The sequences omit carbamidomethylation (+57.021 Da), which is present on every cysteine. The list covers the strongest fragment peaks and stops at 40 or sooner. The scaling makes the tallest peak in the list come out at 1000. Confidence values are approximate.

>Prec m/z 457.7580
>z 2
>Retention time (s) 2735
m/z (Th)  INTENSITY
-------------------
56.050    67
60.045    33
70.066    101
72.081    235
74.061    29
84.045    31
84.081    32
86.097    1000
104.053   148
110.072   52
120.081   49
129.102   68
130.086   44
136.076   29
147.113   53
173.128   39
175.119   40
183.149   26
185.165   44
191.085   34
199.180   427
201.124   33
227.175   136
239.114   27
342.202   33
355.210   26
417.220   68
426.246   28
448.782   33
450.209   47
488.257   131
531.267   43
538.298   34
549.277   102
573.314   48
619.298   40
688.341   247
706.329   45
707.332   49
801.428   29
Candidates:
1. LLDFAHAK, probability 99%
Modified residues: none
Chemical formula: C43H67N11O11
Precursor error: -0.8 ppm
Matched intensity: 61%
Cleavages seen: 6 of 7
Organism: Cryptococcus neoformans
Order taken from the database: H6-A7
Annotation:
  84.08 K-NH3 immonium
  86.10 L/I immonium
  110.07 H immonium
  120.08 F immonium
  129.10 y1-H2O
  130.09 y1-NH3
  147.11 y1
  199.18 a2
  201.12 y2-NH3
  227.18 b2
  342.20 b3
  355.21 y3
  426.25 y4
  573.31 y5
  688.34 y6
  801.43 y7
Another precursor seems to contribute: HTGPGVLSMANAGR (3+), giving y1 175.12, b2 239.11, y4 417.22, b5 450.21, y5 488.26, b6 549.28, y6 619.30, y7 706.33

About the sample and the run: This one is from Cryptococcus neoformans VNI. Sample details: strain: clinical isolate 2807 (VNI); material: cytoplasmic protein extract of yeast cells; medium: minimal medium. Protease used: trypsin. Acquisition was done on Q Exactive HF.